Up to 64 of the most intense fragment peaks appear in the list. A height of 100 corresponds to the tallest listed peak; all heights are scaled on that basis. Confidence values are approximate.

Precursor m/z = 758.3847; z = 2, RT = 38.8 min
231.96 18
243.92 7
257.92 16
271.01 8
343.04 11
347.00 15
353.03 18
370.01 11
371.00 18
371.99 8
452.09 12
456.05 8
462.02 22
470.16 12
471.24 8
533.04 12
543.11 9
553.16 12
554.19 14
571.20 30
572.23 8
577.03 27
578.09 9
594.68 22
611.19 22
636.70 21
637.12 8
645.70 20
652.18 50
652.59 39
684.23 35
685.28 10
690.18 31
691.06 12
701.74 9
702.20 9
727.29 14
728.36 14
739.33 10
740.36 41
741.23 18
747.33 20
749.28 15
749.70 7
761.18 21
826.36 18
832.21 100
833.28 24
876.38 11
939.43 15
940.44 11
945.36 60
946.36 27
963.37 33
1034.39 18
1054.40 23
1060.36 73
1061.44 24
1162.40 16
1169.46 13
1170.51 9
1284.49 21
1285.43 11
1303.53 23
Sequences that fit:
- IVDKDIAALDDDGR (0.99)
PTMs: none; Formula: C63H106N18O25; Precursor mass error: -1.8 ppm; Intensity explained: 65%; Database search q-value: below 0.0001; Source protein: phosphoserine transaminase (HLI17_03700, A0A7Y2R134); Location: 313-326; Precursor neutral mass: 1514.755 Da
Interpreted peaks: 231.96: y2, 347.00: y3, 456.05: b4, 462.02: y4, 470.16: b9++, 543.11: a5, 553.16: b5-H2O, 554.19: b5-NH3, 571.20: b5, 572.23: b5 isotope, 577.03: y5, 578.09: y5 isotope, 594.68: y11++, 652.18: y12++, 684.23: b6, 685.28: b6 isotope, 690.18: y6, 691.06: y6 isotope, 701.74: y13++, 727.29: a7, 749.28: p-H2O++, 761.18: y7, 826.36: b8, 832.21: y8, 833.28: y8 isotope, 939.43: b9, 940.44: b9 isotope, 945.36: y9, 946.36: y9 isotope, 1054.40: b10, 1060.36: y10, 1061.44: y10 isotope, 1169.46: b11, 1170.51: b11 isotope, 1284.49: b12, 1303.53: y12

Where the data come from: Source species: Rhizobium cf. leguminosarum. Sample conditions: material: whole cell lysate; treatment: sulfoquinovose. The protease used was trypsin. The measurements used LTQ Orbitrap Elite as the mass spectrometer and CID for fragmentation. Fragments were measured at unit resolution, so match them within 0.5 m/z.